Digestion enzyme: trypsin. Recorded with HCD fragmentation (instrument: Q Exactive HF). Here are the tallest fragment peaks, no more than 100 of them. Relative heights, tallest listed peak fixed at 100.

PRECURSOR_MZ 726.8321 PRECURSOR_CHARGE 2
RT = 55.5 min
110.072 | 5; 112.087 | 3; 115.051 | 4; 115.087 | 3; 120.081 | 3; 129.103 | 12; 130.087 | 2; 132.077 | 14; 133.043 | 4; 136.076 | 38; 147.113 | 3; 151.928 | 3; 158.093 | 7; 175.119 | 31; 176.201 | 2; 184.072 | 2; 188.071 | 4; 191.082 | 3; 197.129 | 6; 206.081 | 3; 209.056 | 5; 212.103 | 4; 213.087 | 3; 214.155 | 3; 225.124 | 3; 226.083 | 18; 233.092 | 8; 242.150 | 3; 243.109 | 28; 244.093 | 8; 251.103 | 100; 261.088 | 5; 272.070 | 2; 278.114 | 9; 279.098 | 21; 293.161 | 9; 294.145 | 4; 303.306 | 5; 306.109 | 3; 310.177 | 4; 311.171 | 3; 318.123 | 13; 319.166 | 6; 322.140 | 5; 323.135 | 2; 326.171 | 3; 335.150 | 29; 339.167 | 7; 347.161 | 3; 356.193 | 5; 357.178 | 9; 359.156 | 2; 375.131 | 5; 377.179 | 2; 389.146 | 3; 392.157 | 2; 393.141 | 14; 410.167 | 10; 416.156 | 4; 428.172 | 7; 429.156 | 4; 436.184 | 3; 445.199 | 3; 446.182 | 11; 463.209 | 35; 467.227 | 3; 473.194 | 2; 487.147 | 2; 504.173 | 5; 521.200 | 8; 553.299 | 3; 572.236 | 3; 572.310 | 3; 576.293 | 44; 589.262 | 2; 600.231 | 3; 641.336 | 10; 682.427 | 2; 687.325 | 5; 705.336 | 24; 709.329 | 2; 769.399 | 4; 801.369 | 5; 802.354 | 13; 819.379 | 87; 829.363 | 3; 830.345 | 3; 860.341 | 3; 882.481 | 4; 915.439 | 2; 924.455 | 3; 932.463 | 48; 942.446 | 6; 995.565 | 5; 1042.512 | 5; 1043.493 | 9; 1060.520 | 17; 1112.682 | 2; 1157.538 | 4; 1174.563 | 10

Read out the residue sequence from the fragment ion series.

The 2+ precursor at m/z 726.8321 corresponds to a neutral mass of 1451.650 Da.

y series read C-terminus first; origin at water plus a proton (19.018):
y1 175.119: +156.101 = R
y2 335.150: +160.031 = C(+57.02)
y3 463.209: +128.059 = Q
y4 576.293: +113.084 = L/I
y5 705.336: +129.043 = E
y6 819.379: +114.043 = N
y7 932.463: +113.084 = L/I
y8 1060.520: +128.057 = Q
y9 1174.563: +114.043 = N
Step from the final y ion to the whole peptide (MH+): 278.09 = a mass that would fit D + Y, or F + M, or M + M(+15.99)

The b ions, taken from the N-terminus, build up from a proton (1.007):
b2 279.098: +278.091 = a mass that would fit D + Y, or F + M, or M + M(+15.99)
b3 393.141: +114.043 = N
b4 521.200: +128.059 = Q

Combined: <278.091>NQLNELQC(cam)R. These steps give only the mass of each gap. Leu and Ile weigh the same, so both are written L.

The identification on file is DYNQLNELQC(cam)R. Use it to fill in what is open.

DY accounts for the 278.091 gap (calc. 278.090).
Total: 1451.646 Da calculated, 1451.650 Da from the precursor.

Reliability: near certain, 99%
Peak assignments: imm. R-NH3 112.09, imm. C(cam) 133.04, imm. Y 136.08, y1-NH3 158.09, y1 175.12, internal QL-CO 214.16, internal NE-H2O 226.08, internal QL 242.15, internal NQ 243.11, internal NE 244.09, a2 251.10, b2-H2O 261.09, internal YN 278.11, b2 279.10, y2-NH3 318.12, y2 335.15, internal LNE-H2O 339.17, internal NQL 356.19, internal LNE 357.18, b3-H2O 375.13, b3 393.14, y3-H2O 445.20, y3-NH3 446.18, y3 463.21, b4-NH3 504.17, b4 521.20, y4 576.29, y5-H2O 687.33, y5 705.34, y6-H2O 801.37, y6-NH3 802.35, y6 819.38, b7-NH3 860.34, y7-NH3 915.44, y7 932.46, y8-H2O 1042.51, y8-NH3 1043.49, y8 1060.52, y9-NH3 1157.54, y9 1174.56